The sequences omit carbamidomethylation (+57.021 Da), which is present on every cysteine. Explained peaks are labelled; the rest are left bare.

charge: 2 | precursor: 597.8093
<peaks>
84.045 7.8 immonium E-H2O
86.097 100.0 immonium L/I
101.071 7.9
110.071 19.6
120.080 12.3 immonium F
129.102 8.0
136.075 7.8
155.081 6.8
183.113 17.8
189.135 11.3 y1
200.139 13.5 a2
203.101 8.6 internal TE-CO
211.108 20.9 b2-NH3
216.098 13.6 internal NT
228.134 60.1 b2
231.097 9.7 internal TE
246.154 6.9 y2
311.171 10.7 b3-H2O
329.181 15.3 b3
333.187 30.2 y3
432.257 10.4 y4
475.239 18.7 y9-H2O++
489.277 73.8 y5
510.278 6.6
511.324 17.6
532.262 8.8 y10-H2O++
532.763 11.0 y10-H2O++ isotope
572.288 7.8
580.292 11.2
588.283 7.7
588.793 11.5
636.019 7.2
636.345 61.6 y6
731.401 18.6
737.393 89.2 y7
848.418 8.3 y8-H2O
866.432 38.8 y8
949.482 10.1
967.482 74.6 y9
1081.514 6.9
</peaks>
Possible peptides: {"LNTETFGVSGR(me)": "99%"}
Modifications: methylation on R11
Formula: C51H83N15O18
Calculated mass: 1193.6041 Da
Precursor error: -0.0 ppm
Share of listed intensity explained: 81%
Protein: Protein LSM14 homolog B (LSM14B, Q9BX40)
Protein positions: 341-351
Order not shown by the fragments: L1-N2

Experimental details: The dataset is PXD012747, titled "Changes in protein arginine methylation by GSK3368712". Sampled organism(s): Homo sapiens. Digestion of the proteins employed trypsin. The fragmentation method was HCD.